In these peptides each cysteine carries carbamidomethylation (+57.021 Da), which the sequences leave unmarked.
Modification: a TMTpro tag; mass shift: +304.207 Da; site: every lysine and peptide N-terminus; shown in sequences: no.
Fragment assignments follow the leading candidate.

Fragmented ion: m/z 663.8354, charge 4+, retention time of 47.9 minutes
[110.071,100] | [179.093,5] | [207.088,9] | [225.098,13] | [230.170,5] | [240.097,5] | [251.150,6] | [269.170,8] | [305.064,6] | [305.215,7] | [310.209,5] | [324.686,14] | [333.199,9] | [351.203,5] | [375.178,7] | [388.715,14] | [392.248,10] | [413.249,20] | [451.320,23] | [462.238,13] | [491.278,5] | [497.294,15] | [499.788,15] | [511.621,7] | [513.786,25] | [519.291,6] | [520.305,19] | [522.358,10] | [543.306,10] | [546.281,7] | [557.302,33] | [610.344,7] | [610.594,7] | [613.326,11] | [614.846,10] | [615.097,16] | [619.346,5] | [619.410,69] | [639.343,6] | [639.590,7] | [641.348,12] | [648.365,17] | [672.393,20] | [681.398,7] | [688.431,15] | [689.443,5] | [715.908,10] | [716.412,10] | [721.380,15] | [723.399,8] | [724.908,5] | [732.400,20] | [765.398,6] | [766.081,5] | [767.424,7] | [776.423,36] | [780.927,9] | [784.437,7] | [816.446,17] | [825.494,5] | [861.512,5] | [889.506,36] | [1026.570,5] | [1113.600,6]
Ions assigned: 110.071 -> imm(H); 207.088 -> internal HS-H2O; 225.098 -> internal HS; 251.150 -> internal LH; 305.064 -> internal HS(ph); 305.215 -> intact tag; 310.209 -> y3 2+; 392.248 -> b1; 413.249 -> y5-H3PO4 2+; 451.320 -> y1; 462.238 -> y5 2+; 497.294 -> y7-H3PO4 2+; 513.786 -> b6 2+; 520.305 -> b2; 522.358 -> y2; 546.281 -> y7 2+; 557.302 -> b7 2+; 619.410 -> y3; 639.343 -> prec-H3PO4 4+; 639.590 -> prec-H3PO4 4+ 13C; 641.348 -> b9 2+; 648.365 -> b3; 688.431 -> y4-H3PO4; 721.380 -> y11-H3PO4 2+; 732.400 -> b11-H3PO4 2+; 776.423 -> b4; 780.927 -> b12-H3PO4 2+; 816.446 -> b13-H3PO4 2+; 825.494 -> y5-H3PO4; 861.512 -> a5; 889.506 -> b5; 1026.570 -> b6; 1113.600 -> b7
Ranked matches:
  SQQQLHSPALS(ph)PAHS(ph)PAK	0.99
Modified residues: phosphorylation on S11 and phosphorylation on S15
Calculated mass: 2651.3119 Da
Precursor mass error: +0.2 ppm
Matched intensity: 70%
Backbone bonds with an ion: 13 of 17
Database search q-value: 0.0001
Protein: Protein bassoon (Bsn, O88737)
Measured neutral mass: 2651.312 Da

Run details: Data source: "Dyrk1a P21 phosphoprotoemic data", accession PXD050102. The sample comes from Mus musculus. Recorded for this sample: material: whole brain; time: postnatal day 21; extract: phosphopeptide immunoaffinity enrichment. The sample was digested using trypsin. MS/MS on Orbitrap Fusion, fragmentation by HCD.